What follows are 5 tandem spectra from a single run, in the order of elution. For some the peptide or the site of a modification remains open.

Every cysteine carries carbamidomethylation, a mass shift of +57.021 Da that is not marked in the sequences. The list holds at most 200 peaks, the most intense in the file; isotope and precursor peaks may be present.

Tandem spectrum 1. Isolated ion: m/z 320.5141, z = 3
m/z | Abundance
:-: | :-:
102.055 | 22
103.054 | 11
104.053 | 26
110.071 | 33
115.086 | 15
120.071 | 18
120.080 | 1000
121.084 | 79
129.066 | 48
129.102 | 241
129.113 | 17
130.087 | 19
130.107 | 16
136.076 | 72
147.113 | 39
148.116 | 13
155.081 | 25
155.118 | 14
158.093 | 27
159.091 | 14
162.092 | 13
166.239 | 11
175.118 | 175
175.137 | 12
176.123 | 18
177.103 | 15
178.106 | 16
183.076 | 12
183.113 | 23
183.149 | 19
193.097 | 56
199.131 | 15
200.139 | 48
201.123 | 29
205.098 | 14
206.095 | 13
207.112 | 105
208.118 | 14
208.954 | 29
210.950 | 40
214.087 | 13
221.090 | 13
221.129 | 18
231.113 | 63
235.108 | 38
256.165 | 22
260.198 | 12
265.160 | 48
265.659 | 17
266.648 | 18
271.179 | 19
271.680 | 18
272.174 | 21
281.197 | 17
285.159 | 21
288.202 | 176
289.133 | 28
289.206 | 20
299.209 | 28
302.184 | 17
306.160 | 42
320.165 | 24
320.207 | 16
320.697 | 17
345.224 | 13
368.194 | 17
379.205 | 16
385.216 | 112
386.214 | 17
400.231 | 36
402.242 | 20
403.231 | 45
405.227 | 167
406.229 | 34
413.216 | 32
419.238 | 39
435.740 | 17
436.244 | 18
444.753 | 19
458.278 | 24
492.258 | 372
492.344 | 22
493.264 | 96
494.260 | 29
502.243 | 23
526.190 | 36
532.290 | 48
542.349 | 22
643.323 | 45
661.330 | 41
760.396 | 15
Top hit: AKVEFN(-nh3)IR
Confidence in the match: 75%
Other candidates: -
Fragment assignments:
102.055: imm E
120.080: imm F
121.084: imm F iso1
129.113: imm R
158.093: y1-NH3
175.118: y1
176.123: y1 iso1
183.113: b2-NH3
200.139: b2
266.648: y4++
271.179: y2-NH3
281.197: b3-H2O
288.202: y2
289.206: y2 iso1
299.209: b3
368.194: y3-NH3
385.216: y3
435.740: y7-H2O++
436.244: y7-H2O++ iso1
444.753: y7++
532.290: y4
643.323: y5-H2O
661.330: y5
760.396: y6

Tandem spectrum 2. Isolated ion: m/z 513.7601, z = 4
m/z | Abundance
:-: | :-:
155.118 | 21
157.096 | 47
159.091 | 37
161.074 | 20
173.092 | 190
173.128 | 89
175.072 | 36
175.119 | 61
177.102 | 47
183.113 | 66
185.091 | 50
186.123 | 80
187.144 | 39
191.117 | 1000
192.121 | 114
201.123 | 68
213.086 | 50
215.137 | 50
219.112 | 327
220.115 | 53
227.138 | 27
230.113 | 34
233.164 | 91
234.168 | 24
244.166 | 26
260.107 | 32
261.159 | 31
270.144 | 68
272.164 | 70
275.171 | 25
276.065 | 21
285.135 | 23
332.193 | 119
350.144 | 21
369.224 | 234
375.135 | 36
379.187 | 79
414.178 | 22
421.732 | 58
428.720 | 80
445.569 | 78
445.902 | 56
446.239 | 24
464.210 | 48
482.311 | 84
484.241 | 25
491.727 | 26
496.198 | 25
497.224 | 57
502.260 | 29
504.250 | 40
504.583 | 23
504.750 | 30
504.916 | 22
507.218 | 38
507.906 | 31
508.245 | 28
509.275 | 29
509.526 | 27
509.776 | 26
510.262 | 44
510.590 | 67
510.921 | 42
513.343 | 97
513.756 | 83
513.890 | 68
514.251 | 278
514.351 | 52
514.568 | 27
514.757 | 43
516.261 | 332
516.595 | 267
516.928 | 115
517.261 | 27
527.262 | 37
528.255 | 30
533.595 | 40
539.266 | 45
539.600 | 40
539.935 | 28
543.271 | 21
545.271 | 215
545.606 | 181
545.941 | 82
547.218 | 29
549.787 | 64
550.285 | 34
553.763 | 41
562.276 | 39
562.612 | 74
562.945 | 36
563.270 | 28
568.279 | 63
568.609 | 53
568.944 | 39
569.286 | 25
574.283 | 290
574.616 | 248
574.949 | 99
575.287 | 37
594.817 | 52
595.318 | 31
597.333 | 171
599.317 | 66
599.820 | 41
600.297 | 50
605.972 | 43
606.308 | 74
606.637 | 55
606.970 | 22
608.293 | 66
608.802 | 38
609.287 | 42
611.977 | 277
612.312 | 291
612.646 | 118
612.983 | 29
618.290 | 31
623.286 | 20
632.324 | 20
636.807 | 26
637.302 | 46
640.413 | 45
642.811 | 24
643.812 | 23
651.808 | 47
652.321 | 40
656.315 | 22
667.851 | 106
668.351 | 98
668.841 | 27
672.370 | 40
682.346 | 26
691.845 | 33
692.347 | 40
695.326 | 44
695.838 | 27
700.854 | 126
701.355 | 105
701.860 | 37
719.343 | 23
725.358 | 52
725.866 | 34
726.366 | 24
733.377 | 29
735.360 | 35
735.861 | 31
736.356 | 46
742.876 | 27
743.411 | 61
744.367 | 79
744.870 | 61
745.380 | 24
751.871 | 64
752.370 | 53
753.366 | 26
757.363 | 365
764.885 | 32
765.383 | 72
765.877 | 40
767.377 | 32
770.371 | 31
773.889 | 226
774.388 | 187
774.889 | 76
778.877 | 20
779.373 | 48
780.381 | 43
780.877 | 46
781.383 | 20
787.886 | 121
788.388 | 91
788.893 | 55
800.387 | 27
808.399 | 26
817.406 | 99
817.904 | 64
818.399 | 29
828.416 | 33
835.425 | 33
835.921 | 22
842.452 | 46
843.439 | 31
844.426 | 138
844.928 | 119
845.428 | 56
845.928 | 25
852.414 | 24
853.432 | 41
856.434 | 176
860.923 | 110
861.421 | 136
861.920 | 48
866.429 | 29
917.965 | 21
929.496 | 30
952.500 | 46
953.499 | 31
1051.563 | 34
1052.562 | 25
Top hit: AFLSSPDHVNRPINGN(deam)GKQ
Confidence in the match: 70%
Other candidates: AFLSSPDHVNRPIN(deam)GNGKQ - 20%; AFLSSPDHVNRPINGNGKQ(deam) - 5%
The peaks do not settle the modification site.
Fragment assignments for the first candidate:
157.096: internal-SP-CO
173.128: internal-LS-CO
175.072: internal-SS
183.113: internal-LS-H2O
185.091: internal-SP
186.123: internal-GK
191.117: a2
192.121: a2 iso1
201.123: internal-LS
213.086: internal-PD
219.112: b2
220.115: b2 iso1
233.164: internal-FL-CO
234.168: internal-FL-CO iso1
261.159: internal-FL
275.171: y2
332.193: b3
350.144: internal-PDH
445.569: y12+++
445.902: y12+++ iso1
446.239: y12+++ iso2
516.261: y14+++
516.595: y14+++ iso1
516.928: y14+++ iso2
517.261: y14+++ iso3
545.271: y15+++
545.606: y15+++ iso1
545.941: y15+++ iso2
549.787: y10++
550.285: y10++ iso1
574.283: b16+++
574.616: b16+++ iso1
574.949: b16+++ iso2
575.287: b16+++ iso3
599.317: y11++
599.820: y11++ iso1
611.977: y17+++
612.312: y17+++ iso1
612.646: y17+++ iso2
612.983: y17+++ iso3
618.290: y6
652.321: b12-H2O++
667.851: y12++
668.351: y12++ iso1
725.358: y13++
725.866: y13++ iso1
726.366: y13++ iso2
764.885: y14-H2O++
765.383: y14-NH3++
773.889: y14++
774.388: y14++ iso1
774.889: y14++ iso2
808.399: y15-H2O++
817.406: y15++
817.904: y15++ iso1
818.399: y15++ iso2
828.416: y8
852.414: b16-NH3++
860.923: b16++
861.421: b16++ iso1
861.920: b16++ iso2

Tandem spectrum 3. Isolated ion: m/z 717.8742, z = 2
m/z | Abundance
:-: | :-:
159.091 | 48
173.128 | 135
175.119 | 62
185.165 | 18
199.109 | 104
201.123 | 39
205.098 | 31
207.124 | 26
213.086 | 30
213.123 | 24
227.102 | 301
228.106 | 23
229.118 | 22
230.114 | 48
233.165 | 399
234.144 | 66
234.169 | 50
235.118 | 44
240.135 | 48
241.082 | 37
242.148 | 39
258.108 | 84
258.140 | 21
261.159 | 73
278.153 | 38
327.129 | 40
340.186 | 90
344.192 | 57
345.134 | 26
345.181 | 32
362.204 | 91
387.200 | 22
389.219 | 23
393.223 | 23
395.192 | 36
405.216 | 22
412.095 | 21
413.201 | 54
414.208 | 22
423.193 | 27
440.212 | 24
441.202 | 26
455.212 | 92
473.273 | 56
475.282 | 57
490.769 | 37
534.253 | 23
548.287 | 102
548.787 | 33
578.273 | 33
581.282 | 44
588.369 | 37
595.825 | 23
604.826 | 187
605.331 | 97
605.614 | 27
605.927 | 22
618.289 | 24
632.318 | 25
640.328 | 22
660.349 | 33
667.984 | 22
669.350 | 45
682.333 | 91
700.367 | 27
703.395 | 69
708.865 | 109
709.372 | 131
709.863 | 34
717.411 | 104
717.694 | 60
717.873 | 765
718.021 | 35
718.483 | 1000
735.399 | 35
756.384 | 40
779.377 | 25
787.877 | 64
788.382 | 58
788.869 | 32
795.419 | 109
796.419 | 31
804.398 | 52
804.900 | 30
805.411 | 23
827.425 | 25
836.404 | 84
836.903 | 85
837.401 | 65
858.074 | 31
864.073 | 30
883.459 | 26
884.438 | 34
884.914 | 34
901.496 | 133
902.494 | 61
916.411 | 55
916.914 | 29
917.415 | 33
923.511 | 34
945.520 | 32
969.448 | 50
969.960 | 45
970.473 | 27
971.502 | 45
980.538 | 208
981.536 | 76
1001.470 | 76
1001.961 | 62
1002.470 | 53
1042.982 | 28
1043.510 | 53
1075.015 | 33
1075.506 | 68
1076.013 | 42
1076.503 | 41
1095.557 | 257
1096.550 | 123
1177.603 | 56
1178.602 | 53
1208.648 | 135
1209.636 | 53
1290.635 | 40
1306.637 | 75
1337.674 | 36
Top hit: KEFEPLLNWMK
Confidence in the match: 80%
Other candidates: -
Fragment assignments:
159.091: imm W
240.135: b2-H2O
258.140: b2
278.153: y2
387.200: b3-H2O
405.216: b3
534.253: b4
578.273: y4
708.865: prec-H2O++
709.372: prec-NH3++
717.873: prec++
901.496: y7
902.494: y7 iso1
971.502: b8
1177.603: y9
1178.602: y9 iso1
1306.637: y10

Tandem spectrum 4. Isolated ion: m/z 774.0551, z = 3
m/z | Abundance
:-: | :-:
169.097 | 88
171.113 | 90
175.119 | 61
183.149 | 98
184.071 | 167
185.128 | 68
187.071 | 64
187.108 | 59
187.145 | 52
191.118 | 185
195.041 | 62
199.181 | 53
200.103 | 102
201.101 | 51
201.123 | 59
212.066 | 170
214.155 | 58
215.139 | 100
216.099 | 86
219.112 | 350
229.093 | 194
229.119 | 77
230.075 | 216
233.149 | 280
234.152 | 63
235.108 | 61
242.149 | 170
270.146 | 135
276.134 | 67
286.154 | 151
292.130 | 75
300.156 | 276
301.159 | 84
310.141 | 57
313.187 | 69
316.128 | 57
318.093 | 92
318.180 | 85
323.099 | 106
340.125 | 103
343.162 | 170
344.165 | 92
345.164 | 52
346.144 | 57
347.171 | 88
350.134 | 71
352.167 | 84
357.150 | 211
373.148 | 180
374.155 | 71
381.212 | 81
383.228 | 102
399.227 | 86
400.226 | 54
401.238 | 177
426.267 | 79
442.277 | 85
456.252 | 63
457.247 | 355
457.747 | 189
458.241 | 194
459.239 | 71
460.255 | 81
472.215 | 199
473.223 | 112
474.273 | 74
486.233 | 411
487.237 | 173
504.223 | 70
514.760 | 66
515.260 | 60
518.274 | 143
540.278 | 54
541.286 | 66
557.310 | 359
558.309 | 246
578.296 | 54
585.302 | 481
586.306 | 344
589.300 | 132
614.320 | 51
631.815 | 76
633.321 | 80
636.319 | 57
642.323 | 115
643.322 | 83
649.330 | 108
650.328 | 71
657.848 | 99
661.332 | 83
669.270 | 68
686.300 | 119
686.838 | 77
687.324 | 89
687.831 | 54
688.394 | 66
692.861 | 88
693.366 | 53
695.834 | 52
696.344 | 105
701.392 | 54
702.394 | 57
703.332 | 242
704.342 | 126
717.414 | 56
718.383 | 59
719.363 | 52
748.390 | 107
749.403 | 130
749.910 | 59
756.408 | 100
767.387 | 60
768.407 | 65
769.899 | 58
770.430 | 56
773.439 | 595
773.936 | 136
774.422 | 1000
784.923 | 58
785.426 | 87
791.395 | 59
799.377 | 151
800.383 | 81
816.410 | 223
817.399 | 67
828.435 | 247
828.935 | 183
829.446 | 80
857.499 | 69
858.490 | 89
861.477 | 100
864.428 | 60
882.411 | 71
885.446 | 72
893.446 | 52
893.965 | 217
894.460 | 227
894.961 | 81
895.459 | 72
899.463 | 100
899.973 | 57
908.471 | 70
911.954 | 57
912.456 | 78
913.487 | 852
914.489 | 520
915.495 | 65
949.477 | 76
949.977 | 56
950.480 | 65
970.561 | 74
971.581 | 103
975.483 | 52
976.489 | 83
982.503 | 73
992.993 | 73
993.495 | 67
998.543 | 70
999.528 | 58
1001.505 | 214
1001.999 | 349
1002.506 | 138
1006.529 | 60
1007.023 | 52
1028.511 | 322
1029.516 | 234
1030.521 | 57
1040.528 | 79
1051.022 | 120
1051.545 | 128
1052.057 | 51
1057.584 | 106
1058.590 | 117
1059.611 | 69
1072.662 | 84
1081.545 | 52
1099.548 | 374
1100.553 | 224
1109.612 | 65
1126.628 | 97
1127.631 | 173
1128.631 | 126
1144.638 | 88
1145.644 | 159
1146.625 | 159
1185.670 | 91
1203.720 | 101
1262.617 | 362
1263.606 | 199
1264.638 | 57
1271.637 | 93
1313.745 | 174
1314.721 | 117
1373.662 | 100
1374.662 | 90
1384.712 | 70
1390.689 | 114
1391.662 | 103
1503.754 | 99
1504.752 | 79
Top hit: FAVSQ(deam)MSALLDSAHLVASSTQR
Confidence in the match: 75%
Other candidates: FAVSQMSALLDSAHLVASSTQR at M+1 - 15%
Deamidation and a 13C precursor both add about 1 Da.
Fragment assignments for the first candidate:
175.119: y1
191.118: a2
201.101: b2-H2O
219.112: b2
286.154: y2-NH3
318.180: b3
578.296: y5
636.319: y12++
649.330: y6
650.328: y6 iso1
692.861: y13++
693.366: y13++ iso1
748.390: y7
749.403: y14++
749.910: y14++ iso1
784.923: y15++
785.426: y15++ iso1
828.435: y16++
828.935: y16++ iso1
861.477: y8
885.446: y17-NH3++
893.965: y17++
894.460: y17++ iso1
894.961: y17++ iso2
895.459: y17++ iso3
949.477: y18-H2O++
949.977: y18-H2O++ iso1
950.480: y18-H2O++ iso2
992.993: y19-H2O++
993.495: y19-H2O++ iso1
998.543: y9
1001.999: y19++
1002.506: y19++ iso1
1051.545: y20++
1271.637: y12
1384.712: y13
Apparently also in the isolation window: NNQFQALLQYADPLNAHYAK (3+, m/z 773.72): b2 229.093, b3 357.150, y3 381.212, b4 504.223, y4 518.274, y8 913.487, y9 1028.511, y10 1099.548, y11 1262.617, y13 1503.754

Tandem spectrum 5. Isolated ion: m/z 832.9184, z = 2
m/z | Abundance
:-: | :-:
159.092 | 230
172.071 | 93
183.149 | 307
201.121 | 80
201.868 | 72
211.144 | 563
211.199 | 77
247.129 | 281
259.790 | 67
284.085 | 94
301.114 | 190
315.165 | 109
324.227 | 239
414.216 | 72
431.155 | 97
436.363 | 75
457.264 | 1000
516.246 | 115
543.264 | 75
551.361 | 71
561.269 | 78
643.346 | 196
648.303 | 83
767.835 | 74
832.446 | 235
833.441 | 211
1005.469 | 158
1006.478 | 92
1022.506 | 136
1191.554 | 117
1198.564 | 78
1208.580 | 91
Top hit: GNEFLFSNLWPLLD
Confidence in the match: 90%
Other candidates: -
Modifications: none | Residues whose order the peaks leave open: G1-N2, F4-L5, F6-L9, P11-L12, L13-D14
Fragment assignments:
159.092: imm W
172.071: b2
183.149: internal-PL-CO
211.144: internal-PL
247.129: y2
284.085: b3-NH3
301.114: b3
315.165: internal-SNL
324.227: internal-PLL
414.216: internal-NLW
431.155: b4-NH3
457.264: y4
543.264: b5-H2O
561.269: b5
643.346: y5
1005.469: b9-NH3
1006.478: b9-NH3 iso1
1022.506: b9
1191.554: b10-NH3
1208.580: b10

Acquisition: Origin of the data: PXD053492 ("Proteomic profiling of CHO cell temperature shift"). Organism(s): Cricetulus griseus. Sample details: strain: CHO-K1 (monoclonal antibody producing); material: cells; medium: SFM-II; treatment: 37 °C (no shift). The peptides result from digestion with trypsin. Data were collected with HCD fragmentation on Orbitrap Eclipse.